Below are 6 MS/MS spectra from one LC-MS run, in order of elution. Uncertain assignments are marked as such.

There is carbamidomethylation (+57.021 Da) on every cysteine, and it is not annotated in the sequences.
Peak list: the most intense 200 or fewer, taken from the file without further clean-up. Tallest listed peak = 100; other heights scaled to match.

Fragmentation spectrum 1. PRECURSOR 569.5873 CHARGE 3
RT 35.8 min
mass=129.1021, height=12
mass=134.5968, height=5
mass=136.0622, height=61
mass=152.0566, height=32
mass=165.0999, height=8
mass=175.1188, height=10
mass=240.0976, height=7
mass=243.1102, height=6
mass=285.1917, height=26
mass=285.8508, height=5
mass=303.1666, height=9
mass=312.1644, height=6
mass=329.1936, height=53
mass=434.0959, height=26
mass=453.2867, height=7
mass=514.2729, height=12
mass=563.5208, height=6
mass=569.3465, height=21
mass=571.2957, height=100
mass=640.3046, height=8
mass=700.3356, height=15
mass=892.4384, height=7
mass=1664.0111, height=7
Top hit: KGVPAGNS(+79.97)DTEGGQPGR (confidence 70%); or KGVPAGNSDT(+79.97)EGGQPGR (confidence 15%)
The site of the modification is ambiguous.
Assigned peaks under the best match: y_3²⁺ = 165.0999, y_1 = 175.1188, internal AGN = 243.1102, b_3 = 285.1917, y_3-NH3 = 312.1644, y_3 = 329.1936, b_5 = 453.2867, y_5 = 514.2729, y_6 = 571.2957, y_7 = 700.3356

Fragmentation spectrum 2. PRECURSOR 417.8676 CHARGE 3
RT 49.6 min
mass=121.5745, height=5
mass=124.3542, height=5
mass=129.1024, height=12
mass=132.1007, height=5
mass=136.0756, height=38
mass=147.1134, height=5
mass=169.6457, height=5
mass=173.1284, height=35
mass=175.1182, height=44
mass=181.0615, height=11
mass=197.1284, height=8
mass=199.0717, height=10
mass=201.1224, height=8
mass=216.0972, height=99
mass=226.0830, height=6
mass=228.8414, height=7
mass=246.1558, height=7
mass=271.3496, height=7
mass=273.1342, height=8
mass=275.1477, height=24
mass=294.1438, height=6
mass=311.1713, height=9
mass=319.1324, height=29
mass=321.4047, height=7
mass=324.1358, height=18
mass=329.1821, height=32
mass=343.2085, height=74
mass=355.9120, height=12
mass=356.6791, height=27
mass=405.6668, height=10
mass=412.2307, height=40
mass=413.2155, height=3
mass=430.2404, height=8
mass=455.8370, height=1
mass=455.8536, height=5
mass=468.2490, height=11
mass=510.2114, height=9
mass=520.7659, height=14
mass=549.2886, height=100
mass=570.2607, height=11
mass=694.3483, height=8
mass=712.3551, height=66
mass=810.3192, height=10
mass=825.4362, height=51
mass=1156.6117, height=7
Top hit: LSQLYHS(+79.97)PAR (confidence 99%)
Modifications: phosphorylation on S7
Explained intensity: 78%
Assigned peaks: imm Y = 136.0756, a_2 = 173.1284, y_1 = 175.1182, b_2 = 201.1224, internal SQ = 216.0972, y_2 = 246.1558, y_5-H3PO4²⁺ = 275.1477, b_3-H2O = 311.1713, y_5²⁺ = 324.1358, b_3 = 329.1821, y_3 = 343.2085, y_6-H3PO4²⁺ = 356.6791, y_6²⁺ = 405.6668, y_4-H3PO4 = 412.2307, y_7-H3PO4²⁺ = 413.2155, y_4 = 510.2114, y_9-H3PO4²⁺ = 520.7659, y_5-H3PO4 = 549.2886, y_6-H3PO4 = 712.3551, y_6 = 810.3192, y_7-H3PO4 = 825.4362

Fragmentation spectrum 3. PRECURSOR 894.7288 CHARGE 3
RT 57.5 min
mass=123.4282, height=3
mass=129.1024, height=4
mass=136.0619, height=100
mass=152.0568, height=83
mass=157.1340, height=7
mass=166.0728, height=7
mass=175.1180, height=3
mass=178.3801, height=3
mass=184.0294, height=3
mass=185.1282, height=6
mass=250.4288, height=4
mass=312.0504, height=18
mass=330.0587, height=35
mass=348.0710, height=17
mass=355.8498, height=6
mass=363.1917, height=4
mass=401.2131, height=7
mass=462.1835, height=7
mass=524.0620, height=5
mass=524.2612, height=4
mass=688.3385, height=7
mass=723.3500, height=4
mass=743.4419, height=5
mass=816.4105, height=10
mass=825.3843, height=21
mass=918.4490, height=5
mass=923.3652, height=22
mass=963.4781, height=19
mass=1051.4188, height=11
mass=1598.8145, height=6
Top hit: ATIHGHAGAFPAAGDAGEGAPGGGSS(+79.97)PER (confidence 75%); or ATIHGHAGAFPAAGDAGEGAPGGGS(+79.97)SPER (confidence 15%)
The site of the modification is ambiguous.
Assigned peaks under the best match: y_1 = 175.1180, y_3 = 401.2131, y_9²⁺ = 462.1835, b_16²⁺ = 723.3500, b_9 = 816.4105, y_9-H3PO4 = 825.3843, y_9 = 923.3652, b_10 = 963.4781, y_11 = 1051.4188

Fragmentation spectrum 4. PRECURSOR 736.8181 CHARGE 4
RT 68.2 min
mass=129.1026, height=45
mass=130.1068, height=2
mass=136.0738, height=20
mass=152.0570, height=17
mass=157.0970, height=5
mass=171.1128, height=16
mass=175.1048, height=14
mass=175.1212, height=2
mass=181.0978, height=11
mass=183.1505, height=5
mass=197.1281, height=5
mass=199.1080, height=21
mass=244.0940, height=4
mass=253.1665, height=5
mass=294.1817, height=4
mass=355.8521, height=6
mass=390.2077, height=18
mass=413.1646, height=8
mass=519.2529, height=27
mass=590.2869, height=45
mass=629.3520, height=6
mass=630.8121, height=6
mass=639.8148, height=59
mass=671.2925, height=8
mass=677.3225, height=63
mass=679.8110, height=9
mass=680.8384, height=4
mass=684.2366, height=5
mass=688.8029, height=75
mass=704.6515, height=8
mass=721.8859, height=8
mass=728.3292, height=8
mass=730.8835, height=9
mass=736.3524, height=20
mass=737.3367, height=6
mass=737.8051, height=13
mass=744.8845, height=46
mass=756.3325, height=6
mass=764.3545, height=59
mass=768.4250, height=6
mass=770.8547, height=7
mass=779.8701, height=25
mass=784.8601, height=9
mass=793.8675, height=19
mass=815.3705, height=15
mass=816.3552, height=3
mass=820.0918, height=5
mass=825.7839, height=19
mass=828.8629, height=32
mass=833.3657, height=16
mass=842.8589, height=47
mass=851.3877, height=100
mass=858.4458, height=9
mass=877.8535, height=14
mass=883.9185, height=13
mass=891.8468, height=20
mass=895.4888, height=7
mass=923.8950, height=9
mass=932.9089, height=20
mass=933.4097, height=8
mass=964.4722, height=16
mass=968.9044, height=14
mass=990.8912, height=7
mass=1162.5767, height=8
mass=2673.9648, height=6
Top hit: LREQGTES(+79.97)RSS(+79.97)T(+79.97)PLPTISSSAENTR (confidence 15%); or LREQGTESRS(+79.97)S(+79.97)T(+79.97)PLPTISSSAENTR (confidence 10%); or LREQGT(+79.97)ESRSS(+79.97)T(+79.97)PLPTISSSAENTR (confidence 10%); or LREQGTES(+79.97)RS(+79.97)ST(+79.97)PLPTISSSAENTR (confidence 10%); or anything else (confidence 55%)
The site of the modification is ambiguous.
Assigned peaks under the best match: y_1 = 175.1212, b_2-NH3 = 253.1665, y_3 = 390.2077, y_4 = 519.2529, y_5 = 590.2869, y_6 = 677.3225, y_7 = 764.3545, b_14-H3PO4²⁺ = 842.8589, y_8 = 851.3877, b_14²⁺ = 891.8468, y_9 = 964.4722, b_16²⁺ = 990.8912, y_11 = 1162.5767

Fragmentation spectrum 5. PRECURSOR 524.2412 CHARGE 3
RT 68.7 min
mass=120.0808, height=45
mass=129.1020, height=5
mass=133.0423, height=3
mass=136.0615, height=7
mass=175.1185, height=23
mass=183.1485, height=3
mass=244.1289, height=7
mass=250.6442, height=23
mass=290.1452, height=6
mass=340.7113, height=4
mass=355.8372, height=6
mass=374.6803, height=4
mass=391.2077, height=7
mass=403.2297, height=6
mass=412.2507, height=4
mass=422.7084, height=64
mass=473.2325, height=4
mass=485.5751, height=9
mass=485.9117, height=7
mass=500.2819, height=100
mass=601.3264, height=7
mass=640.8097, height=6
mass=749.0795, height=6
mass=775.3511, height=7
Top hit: FSRPSMS(+79.97)PTPLDR (confidence 75%); or FSRPS(+79.97)MSPTPLDR (confidence 20%)
The site of the modification is ambiguous.
Assigned peaks under the best match: imm F = 120.0808, y_1 = 175.1185, y_4²⁺ = 250.6442, y_2 = 290.1452, b_3 = 391.2077, y_3 = 403.2297, y_4 = 500.2819, y_5 = 601.3264, b_7-H3PO4 = 775.3511

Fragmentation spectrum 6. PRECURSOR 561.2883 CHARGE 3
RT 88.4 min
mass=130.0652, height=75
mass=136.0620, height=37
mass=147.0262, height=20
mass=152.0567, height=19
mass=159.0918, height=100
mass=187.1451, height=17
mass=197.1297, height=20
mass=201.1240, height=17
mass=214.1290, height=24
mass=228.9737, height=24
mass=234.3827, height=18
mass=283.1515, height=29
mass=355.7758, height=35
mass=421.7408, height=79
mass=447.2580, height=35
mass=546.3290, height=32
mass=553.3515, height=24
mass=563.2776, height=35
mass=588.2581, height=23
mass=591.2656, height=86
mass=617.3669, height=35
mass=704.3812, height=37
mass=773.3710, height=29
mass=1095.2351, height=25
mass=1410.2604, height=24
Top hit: RGS(+79.97)PLLSWSAVAQTK selected as M+1 (confidence 98%)
Modifications: phosphorylation on S3
Explained intensity: 47%
Assigned peaks: imm W = 159.0918, internal LS = 201.1240, b_2 = 214.1290, b_3-H3PO4 = 283.1515, y_4 = 447.2580, y_5 = 546.3290, b_5 = 591.2656, y_6 = 617.3669, y_7 = 704.3812, b_7-H2O = 773.3710

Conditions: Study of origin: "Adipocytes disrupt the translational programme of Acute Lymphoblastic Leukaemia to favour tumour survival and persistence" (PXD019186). Material from Homo sapiens was analysed. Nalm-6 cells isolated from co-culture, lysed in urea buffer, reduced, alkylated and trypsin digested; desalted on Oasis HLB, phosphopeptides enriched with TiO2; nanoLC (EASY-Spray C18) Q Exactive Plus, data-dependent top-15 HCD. Sample conditions: strain: Nalm-6; material: leukaemia cells isolated from co-culture; health: acute lymphoblastic leukaemia; medium: RPMI 1640 with 10% FBS; extract: phosphopeptides (TiO2 enrichment). Digestion of the proteins employed trypsin.